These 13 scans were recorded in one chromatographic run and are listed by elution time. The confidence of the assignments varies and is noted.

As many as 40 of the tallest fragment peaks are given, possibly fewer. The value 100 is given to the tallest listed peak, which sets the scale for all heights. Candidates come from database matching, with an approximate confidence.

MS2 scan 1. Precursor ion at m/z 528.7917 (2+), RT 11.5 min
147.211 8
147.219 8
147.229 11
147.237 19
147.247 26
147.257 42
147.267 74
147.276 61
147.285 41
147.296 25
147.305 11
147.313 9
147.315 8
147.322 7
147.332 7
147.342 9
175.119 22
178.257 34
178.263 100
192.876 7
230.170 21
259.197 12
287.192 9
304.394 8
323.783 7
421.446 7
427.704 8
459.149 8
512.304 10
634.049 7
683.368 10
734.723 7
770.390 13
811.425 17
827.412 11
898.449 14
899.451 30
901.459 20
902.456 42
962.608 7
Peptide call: [+229.1629]-GPQGNQAR
Posterior probability: 70%
Neutral mass: 1055.569 Da
Ion assignments:
147.211 8 unassigned
147.219 8 unassigned
147.229 11 unassigned
147.237 19 unassigned
147.247 26 unassigned
147.257 42 unassigned
147.267 74 unassigned
147.276 61 unassigned
147.285 41 unassigned
147.296 25 unassigned
147.305 11 unassigned
147.313 9 unassigned
147.315 8 unassigned
147.322 7 unassigned
147.332 7 unassigned
147.342 9 unassigned
175.119 22 y1
178.257 34 unassigned
178.263 100 unassigned
192.876 7 unassigned
230.170 21 cleaved tag
259.197 12 a1
287.192 9 b1
304.394 8 unassigned
323.783 7 unassigned
421.446 7 unassigned
427.704 8 unassigned
459.149 8 unassigned
512.304 10 b3
634.049 7 unassigned
683.368 10 b5
734.723 7 unassigned
770.390 13 y7
811.425 17 b6
827.412 11 unassigned
898.449 14 unassigned
899.451 30 unassigned
901.459 20 unassigned
902.456 42 unassigned
962.608 7 unassigned

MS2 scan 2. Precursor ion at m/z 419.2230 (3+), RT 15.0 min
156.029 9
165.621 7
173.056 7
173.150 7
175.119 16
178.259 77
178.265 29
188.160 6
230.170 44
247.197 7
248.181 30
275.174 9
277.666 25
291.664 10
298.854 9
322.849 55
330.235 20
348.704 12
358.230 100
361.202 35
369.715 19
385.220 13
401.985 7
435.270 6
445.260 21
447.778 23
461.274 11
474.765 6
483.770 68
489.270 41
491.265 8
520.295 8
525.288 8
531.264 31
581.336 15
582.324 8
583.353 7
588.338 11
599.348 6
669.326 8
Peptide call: [+229.1629]-QMVHGGNQR
Posterior probability: 55%
Neutral mass: 1254.647 Da
Ion assignments:
156.029 9 unassigned
165.621 7 unassigned
173.056 7 unassigned
173.150 7 unassigned
175.119 16 y1
178.259 77 unassigned
178.265 29 unassigned
188.160 6 unassigned
230.170 44 cleaved tag
247.197 7 unassigned
248.181 30 unassigned
275.174 9 unassigned
277.666 25 unassigned
291.664 10 unassigned
298.854 9 unassigned
322.849 55 unassigned
330.235 20 a1
348.704 12 unassigned
358.230 100 b1
361.202 35 unassigned
369.715 19 unassigned
385.220 13 unassigned
401.985 7 unassigned
435.270 6 unassigned
445.260 21 unassigned
447.778 23 unassigned
461.274 11 a2
474.765 6 unassigned
483.770 68 unassigned
489.270 41 b2
491.265 8 unassigned
520.295 8 unassigned
525.288 8 unassigned
531.264 31 y5
581.336 15 unassigned
582.324 8 unassigned
583.353 7 unassigned
588.338 11 b3
599.348 6 unassigned
669.326 8 unassigned

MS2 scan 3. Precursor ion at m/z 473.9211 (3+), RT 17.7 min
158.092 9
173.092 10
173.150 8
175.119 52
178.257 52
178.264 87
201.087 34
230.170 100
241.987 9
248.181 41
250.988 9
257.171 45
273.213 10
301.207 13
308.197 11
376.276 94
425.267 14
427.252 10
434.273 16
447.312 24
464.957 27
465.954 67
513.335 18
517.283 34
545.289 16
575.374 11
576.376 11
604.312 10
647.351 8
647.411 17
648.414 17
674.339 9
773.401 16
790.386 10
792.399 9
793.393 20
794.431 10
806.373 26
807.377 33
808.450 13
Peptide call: [+229.1629]-ATDSSDTHK[+229.1629]
Posterior probability: 90%
Matched intensity: 34%
Cleavages seen: 6 of 8
Neutral mass: 1418.741 Da
Ion assignments:
158.092 9 unassigned
173.092 10 unassigned
173.150 8 unassigned
175.119 52 unassigned
178.257 52 unassigned
178.264 87 unassigned
201.087 34 unassigned
230.170 100 cleaved tag
241.987 9 unassigned
248.181 41 unassigned
250.988 9 unassigned
257.171 45 y2++
273.213 10 a1
301.207 13 b1
308.197 11 unassigned
376.276 94 y1
425.267 14 unassigned
427.252 10 unassigned
434.273 16 unassigned
447.312 24 unassigned
464.957 27 unassigned
465.954 67 unassigned
513.335 18 y2
517.283 34 b3
545.289 16 unassigned
575.374 11 unassigned
576.376 11 unassigned
604.312 10 b4
647.351 8 unassigned
647.411 17 unassigned
648.414 17 unassigned
674.339 9 unassigned
773.401 16 unassigned
790.386 10 unassigned
792.399 9 unassigned
793.393 20 unassigned
794.431 10 unassigned
806.373 26 b6
807.377 33 unassigned
808.450 13 unassigned

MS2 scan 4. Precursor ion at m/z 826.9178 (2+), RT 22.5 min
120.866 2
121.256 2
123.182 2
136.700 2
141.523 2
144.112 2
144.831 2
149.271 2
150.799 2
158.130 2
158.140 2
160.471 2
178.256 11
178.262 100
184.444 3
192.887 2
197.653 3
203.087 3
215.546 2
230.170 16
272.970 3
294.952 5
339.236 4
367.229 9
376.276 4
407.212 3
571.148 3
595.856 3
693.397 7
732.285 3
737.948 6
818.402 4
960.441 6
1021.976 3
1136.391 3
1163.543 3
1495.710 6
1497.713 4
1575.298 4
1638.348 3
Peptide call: [+229.1629]-HSNNYDTSEK[+229.1629]
Posterior probability: 55%
Neutral mass: 1651.821 Da
Ion assignments:
120.866 2 unassigned
121.256 2 unassigned
123.182 2 unassigned
136.700 2 unassigned
141.523 2 unassigned
144.112 2 unassigned
144.831 2 unassigned
149.271 2 unassigned
150.799 2 unassigned
158.130 2 unassigned
158.140 2 unassigned
160.471 2 unassigned
178.256 11 unassigned
178.262 100 unassigned
184.444 3 unassigned
192.887 2 unassigned
197.653 3 unassigned
203.087 3 unassigned
215.546 2 unassigned
230.170 16 cleaved tag
272.970 3 unassigned
294.952 5 unassigned
339.236 4 a1
367.229 9 b1
376.276 4 y1
407.212 3 unassigned
571.148 3 unassigned
595.856 3 unassigned
693.397 7 y4
732.285 3 unassigned
737.948 6 unassigned
818.402 4 prec-NH3++
960.441 6 b6
1021.976 3 unassigned
1136.391 3 unassigned
1163.543 3 unassigned
1495.710 6 unassigned
1497.713 4 unassigned
1575.298 4 unassigned
1638.348 3 unassigned

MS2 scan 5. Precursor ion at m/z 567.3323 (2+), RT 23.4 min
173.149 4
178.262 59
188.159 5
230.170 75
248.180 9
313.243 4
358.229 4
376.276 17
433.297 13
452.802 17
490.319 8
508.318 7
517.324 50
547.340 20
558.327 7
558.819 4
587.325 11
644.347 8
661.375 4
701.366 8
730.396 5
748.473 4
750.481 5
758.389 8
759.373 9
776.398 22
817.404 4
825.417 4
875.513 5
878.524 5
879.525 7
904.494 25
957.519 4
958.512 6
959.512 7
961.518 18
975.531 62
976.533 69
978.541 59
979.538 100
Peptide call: [+229.1629]-DLEGGGK[+229.1629]
Posterior probability: 40%
Neutral mass: 1132.650 Da
Ion assignments:
173.149 4 unassigned
178.262 59 unassigned
188.159 5 unassigned
230.170 75 cleaved tag
248.180 9 unassigned
313.243 4 unassigned
358.229 4 unassigned
376.276 17 y1
433.297 13 y2
452.802 17 unassigned
490.319 8 y3
508.318 7 unassigned
517.324 50 unassigned
547.340 20 y4
558.327 7 prec-H2O++
558.819 4 prec-NH3++
587.325 11 b3
644.347 8 b4
661.375 4 unassigned
701.366 8 b5
730.396 5 a6
748.473 4 unassigned
750.481 5 unassigned
758.389 8 b6
759.373 9 unassigned
776.398 22 unassigned
817.404 4 unassigned
825.417 4 unassigned
875.513 5 unassigned
878.524 5 unassigned
879.525 7 unassigned
904.494 25 unassigned
957.519 4 unassigned
958.512 6 unassigned
959.512 7 unassigned
961.518 18 unassigned
975.531 62 unassigned
976.533 69 unassigned
978.541 59 unassigned
979.538 100 unassigned

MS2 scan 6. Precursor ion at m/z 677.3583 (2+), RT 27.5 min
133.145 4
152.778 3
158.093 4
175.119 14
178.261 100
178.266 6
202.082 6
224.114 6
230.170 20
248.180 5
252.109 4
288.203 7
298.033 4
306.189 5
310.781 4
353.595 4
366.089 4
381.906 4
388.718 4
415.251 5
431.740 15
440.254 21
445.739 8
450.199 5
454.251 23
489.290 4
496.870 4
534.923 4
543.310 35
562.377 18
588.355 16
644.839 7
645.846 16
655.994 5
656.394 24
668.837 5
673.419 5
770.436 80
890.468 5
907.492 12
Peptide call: [+229.1629]-ANQINHINSN
Posterior probability: 50%
Neutral mass: 1352.702 Da
Ion assignments:
133.145 4 unassigned
152.778 3 unassigned
158.093 4 unassigned
175.119 14 unassigned
178.261 100 unassigned
178.266 6 unassigned
202.082 6 y2-H2O
224.114 6 unassigned
230.170 20 cleaved tag
248.180 5 unassigned
252.109 4 unassigned
288.203 7 unassigned
298.033 4 unassigned
306.189 5 unassigned
310.781 4 unassigned
353.595 4 unassigned
366.089 4 unassigned
381.906 4 unassigned
388.718 4 unassigned
415.251 5 b2
431.740 15 unassigned
440.254 21 unassigned
445.739 8 b6-NH3++
450.199 5 unassigned
454.251 23 b6++
489.290 4 unassigned
496.870 4 unassigned
534.923 4 unassigned
543.310 35 b3
562.377 18 unassigned
588.355 16 unassigned
644.839 7 unassigned
645.846 16 unassigned
655.994 5 unassigned
656.394 24 b4
668.837 5 unassigned
673.419 5 unassigned
770.436 80 b5
890.468 5 b6-NH3
907.492 12 b6

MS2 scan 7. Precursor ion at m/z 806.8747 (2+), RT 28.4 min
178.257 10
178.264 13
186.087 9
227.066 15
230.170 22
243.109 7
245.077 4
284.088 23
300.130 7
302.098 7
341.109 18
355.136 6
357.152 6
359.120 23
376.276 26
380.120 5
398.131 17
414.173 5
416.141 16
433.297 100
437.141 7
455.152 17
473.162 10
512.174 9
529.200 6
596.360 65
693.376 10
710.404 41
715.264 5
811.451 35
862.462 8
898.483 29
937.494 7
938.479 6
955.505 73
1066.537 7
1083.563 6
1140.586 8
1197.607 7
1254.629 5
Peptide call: unknown
Neutral mass: 1611.735 Da

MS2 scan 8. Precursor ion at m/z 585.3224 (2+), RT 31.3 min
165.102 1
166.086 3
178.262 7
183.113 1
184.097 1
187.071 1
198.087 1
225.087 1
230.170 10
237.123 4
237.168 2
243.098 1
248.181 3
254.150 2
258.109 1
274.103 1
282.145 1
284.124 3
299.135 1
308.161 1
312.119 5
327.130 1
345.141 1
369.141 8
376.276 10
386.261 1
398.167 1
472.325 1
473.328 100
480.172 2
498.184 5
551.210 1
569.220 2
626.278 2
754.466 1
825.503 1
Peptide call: [+42.0106]-QSLNPDPK[+229.1629]
Posterior probability: 25%
Neutral mass: 1168.630 Da
Ion assignments:
165.102 1 unassigned
166.086 3 unassigned
178.262 7 unassigned
183.113 1 unassigned
184.097 1 unassigned
187.071 1 unassigned
198.087 1 unassigned
225.087 1 unassigned
230.170 10 cleaved tag
237.123 4 unassigned
237.168 2 unassigned
243.098 1 unassigned
248.181 3 unassigned
254.150 2 unassigned
258.109 1 b2
274.103 1 unassigned
282.145 1 unassigned
284.124 3 unassigned
299.135 1 unassigned
308.161 1 unassigned
312.119 5 unassigned
327.130 1 int. NPD
345.141 1 unassigned
369.141 8 unassigned
376.276 10 y1
386.261 1 unassigned
398.167 1 unassigned
472.325 1 unassigned
473.328 100 y2
480.172 2 unassigned
498.184 5 unassigned
551.210 1 unassigned
569.220 2 unassigned
626.278 2 unassigned
754.466 1 unassigned
825.503 1 unassigned

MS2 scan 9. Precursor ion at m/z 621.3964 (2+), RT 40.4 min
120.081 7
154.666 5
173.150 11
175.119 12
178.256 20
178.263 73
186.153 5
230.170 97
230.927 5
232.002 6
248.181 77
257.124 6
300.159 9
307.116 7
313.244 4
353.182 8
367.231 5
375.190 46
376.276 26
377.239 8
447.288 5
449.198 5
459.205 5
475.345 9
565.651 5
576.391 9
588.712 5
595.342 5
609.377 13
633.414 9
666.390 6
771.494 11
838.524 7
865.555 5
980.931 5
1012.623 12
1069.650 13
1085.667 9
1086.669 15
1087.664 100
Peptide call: no confident match
Neutral mass: 1240.778 Da

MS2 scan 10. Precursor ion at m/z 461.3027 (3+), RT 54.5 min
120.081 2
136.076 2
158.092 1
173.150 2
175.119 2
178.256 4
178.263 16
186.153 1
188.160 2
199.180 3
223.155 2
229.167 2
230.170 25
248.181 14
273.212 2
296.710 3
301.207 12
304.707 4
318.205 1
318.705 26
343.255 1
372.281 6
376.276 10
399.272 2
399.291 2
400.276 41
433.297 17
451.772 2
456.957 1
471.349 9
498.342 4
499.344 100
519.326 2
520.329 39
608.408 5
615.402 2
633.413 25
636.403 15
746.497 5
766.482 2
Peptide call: [+229.1629]-AVVHLLSGK[+229.1629]
Posterior probability: 99%
Matched intensity: 81%
Cleavages seen: 8 of 8
Neutral mass: 1380.886 Da
Ion assignments:
120.081 2 unassigned
136.076 2 unassigned
158.092 1 unassigned
173.150 2 unassigned
175.119 2 unassigned
178.256 4 unassigned
178.263 16 unassigned
186.153 1 unassigned
188.160 2 unassigned
199.180 3 unassigned
223.155 2 unassigned
229.167 2 unassigned
230.170 25 cleaved tag
248.181 14 unassigned
273.212 2 a1
296.710 3 unassigned
301.207 12 b1
304.707 4 unassigned
318.205 1 unassigned
318.705 26 b4++
343.255 1 unassigned
372.281 6 a2
376.276 10 y1
399.272 2 unassigned
399.291 2 unassigned
400.276 41 b2
433.297 17 y2
451.772 2 unassigned
456.957 1 unassigned
471.349 9 a3
498.342 4 unassigned
499.344 100 b3
519.326 2 unassigned
520.329 39 y3
608.408 5 a4
615.402 2 y4-H2O
633.413 25 y4
636.403 15 b4
746.497 5 y5
766.482 2 unassigned

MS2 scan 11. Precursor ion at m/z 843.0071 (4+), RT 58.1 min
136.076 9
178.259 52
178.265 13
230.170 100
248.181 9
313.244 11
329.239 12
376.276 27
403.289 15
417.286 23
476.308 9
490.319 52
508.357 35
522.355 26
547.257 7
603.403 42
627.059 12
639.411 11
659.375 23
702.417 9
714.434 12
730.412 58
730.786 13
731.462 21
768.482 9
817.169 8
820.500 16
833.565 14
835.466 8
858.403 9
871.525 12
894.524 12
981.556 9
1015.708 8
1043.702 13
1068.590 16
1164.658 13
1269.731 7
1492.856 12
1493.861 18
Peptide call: no confident match
Neutral mass: 3367.999 Da
Part of the spectrum fits: [+229.1629]-VFK[+229.1629]PLPHENK[+229.1629]PLTLSSYQINK[+229.1629]/4 at m/z 843.26, with 376.276 y1, 476.308 b2, 490.319 y2, 603.403 y3, 731.462 y4, 833.565 b3, 894.524 y5, 981.556 y6, 1043.702 b5, 1068.590 y7, 1492.856 y11

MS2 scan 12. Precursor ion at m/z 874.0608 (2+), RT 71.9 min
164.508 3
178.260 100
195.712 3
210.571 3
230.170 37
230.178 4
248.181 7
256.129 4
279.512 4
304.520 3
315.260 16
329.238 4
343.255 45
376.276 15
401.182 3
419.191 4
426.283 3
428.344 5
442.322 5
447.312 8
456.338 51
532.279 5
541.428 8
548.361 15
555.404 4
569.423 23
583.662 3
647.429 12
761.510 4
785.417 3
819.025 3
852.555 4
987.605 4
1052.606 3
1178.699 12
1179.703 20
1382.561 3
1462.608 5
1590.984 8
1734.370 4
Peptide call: [+229.1629]-LLLPGTYIVTAK[+229.1629]
Posterior probability: 99%
Matched intensity: 56%
Cleavages seen: 8 of 11
Neutral mass: 1746.107 Da
Ion assignments:
164.508 3 unassigned
178.260 100 unassigned
195.712 3 unassigned
210.571 3 unassigned
230.170 37 cleaved tag
230.178 4 unassigned
248.181 7 unassigned
256.129 4 int. PGT
279.512 4 unassigned
304.520 3 unassigned
315.260 16 a1
329.238 4 unassigned
343.255 45 b1
376.276 15 y1
401.182 3 unassigned
419.191 4 int. PGTY
426.283 3 unassigned
428.344 5 a2
442.322 5 unassigned
447.312 8 y2
456.338 51 b2
532.279 5 int. PGTYI
541.428 8 a3
548.361 15 y3
555.404 4 unassigned
569.423 23 b3
583.662 3 unassigned
647.429 12 y4
761.510 4 unassigned
785.417 3 unassigned
819.025 3 unassigned
852.555 4 unassigned
987.605 4 b7
1052.606 3 unassigned
1178.699 12 y9
1179.703 20 unassigned
1382.561 3 unassigned
1462.608 5 unassigned
1590.984 8 unassigned
1734.370 4 unassigned

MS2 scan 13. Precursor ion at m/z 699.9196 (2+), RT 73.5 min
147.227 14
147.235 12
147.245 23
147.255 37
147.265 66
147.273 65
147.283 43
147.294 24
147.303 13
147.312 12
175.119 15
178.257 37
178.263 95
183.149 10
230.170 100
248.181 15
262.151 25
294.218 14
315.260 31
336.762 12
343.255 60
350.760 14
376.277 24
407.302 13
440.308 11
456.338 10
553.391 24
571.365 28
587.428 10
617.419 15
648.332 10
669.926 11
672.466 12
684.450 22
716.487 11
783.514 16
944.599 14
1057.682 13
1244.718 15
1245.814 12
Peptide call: unknown
Neutral mass: 1397.825 Da

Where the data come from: Sample from Cricetulus griseus. RIPA lysis, DTT/iodoacetamide, SP3 cleanup, on-bead trypsin digestion, TMT10plex labelling, pooling, basic reversed-phase fractionation into 24 fractions; nanoLC C18 90 min gradient, Orbitrap Fusion Lumos, data-dependent top-15 HCD MS2. Experimental condition: tmt channels: CHO-K1-IgG cells, CHL-YN-IgG cells, lung tissue (triplicates); fraction: 23. Enzyme used for proteolysis: trypsin. MS instrument: Orbitrap Fusion Lumos | fragmentation: HCD.